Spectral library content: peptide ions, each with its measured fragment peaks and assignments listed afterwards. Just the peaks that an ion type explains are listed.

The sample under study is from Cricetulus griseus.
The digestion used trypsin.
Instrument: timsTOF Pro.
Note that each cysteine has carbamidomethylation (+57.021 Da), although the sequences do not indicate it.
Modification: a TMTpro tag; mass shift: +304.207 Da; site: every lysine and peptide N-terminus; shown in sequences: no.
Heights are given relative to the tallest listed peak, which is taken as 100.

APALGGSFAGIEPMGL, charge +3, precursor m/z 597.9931
120.082 100 immonium F
189.121 6 y2
286.120 6 internal PMG
320.164 4 y3
348.262 5 a1
376.252 24 b1
397.210 2 internal GIEP
516.343 9 a3
544.338 72 b3
629.429 5 a4
657.429 28 b4
714.441 14 b5
771.466 18 b6
830.506 2 a7
840.486 25 b7-H2O
858.499 21 b7
1005.559 3 b8
1058.577 4 b9-H2O
Probability correct: 99%

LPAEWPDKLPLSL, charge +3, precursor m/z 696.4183
159.093 100 immonium W
219.136 2 y2
305.214 8 cleaved tag
390.305 4 a1
418.299 25 b1
429.267 3 y4
586.389 13 b3
645.391 16 internal PDK
715.428 39 b4
758.473 23 internal PDKL
873.517 4 a5
901.515 6 b5
1113.588 2 b7
1545.892 17 b8
1630.980 7 a9
1658.979 6 b9
Probability correct: 99%

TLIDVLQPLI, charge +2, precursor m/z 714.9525
183.151 51 internal PL-CO
211.145 7 internal PL
242.151 1 internal LQ
245.187 3 y2
339.203 1 internal LQP
342.240 11 y3
406.263 6 b1
452.286 3 y4-H2O
491.347 2 a2
519.344 19 b2
604.432 3 a3
632.428 15 b3
729.445 2 b4-H2O
747.455 100 b4
818.525 6 a5
846.524 60 b5
931.612 4 a6
959.609 34 b6
1059.674 4 a7
1087.667 15 b7
Probability correct: 99%